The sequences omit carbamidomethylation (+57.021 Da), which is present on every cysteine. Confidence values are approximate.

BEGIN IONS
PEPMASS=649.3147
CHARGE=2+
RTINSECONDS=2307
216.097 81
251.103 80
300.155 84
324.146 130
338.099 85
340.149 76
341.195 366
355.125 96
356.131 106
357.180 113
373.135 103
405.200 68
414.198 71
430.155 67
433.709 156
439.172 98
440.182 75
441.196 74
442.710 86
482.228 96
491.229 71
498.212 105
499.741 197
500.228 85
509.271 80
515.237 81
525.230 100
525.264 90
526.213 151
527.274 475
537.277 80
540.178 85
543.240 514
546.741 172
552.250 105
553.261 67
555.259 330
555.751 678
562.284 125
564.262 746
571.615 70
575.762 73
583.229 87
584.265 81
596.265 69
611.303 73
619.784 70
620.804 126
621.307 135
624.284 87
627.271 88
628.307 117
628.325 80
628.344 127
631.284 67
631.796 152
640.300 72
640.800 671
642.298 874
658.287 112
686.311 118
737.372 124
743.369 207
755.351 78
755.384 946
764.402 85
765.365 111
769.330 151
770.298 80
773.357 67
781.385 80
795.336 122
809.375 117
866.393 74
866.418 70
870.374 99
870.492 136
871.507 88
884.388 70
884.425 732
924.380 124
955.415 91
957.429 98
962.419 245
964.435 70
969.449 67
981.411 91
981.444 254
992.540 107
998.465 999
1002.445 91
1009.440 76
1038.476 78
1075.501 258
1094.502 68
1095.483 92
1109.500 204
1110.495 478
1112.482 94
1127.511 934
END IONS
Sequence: GIENELDWHGK
Probability: 99%
Molecular formula: C57H84N16O19 | Backbone bonds with an ion: 9 of 10 | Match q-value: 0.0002 | Neutral mass: 1296.615 Da | Residues the ladder does not order: G10-K11
Fragment annotation: 341.195 y3 | 527.274 y4 | 642.298 y5 | 755.384 y6 | 884.425 y7 | 442.710 y7^2 | 998.465 y8 | 499.741 y8^2 | 1127.511 y9 | 564.262 y9^2 | 620.804 y10^2 | 300.155 b3 | 414.198 b4 | 543.240 b5 | 957.429 b8 | 1094.502 b9 | 624.284 y5-H2O | 737.372 y6-H2O | 866.418 y7-H2O | 433.709 y7-H2O^2 | 981.444 y8-NH3 | 491.229 y8-NH3^2 | 1109.500 y9-H2O | 1110.495 y9-NH3 | 555.259 y9-H2O^2 | 555.751 y9-NH3^2 | 525.230 b5-H2O | 526.213 b5-NH3 | 640.300 precursor-H2O^2 | 640.800 precursor-NH3^2 | 324.146 internal-WH | 355.125 internal-ENE-H2O | 373.135 internal-ENE | 439.172 internal-DWH | 621.307 y10^2 iso1

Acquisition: Sample: Adineta vaga. Recorded for this sample: material: whole animal soluble protein extract. Digestion was done with trypsin. What were the spectra measured on? timsTOF Pro.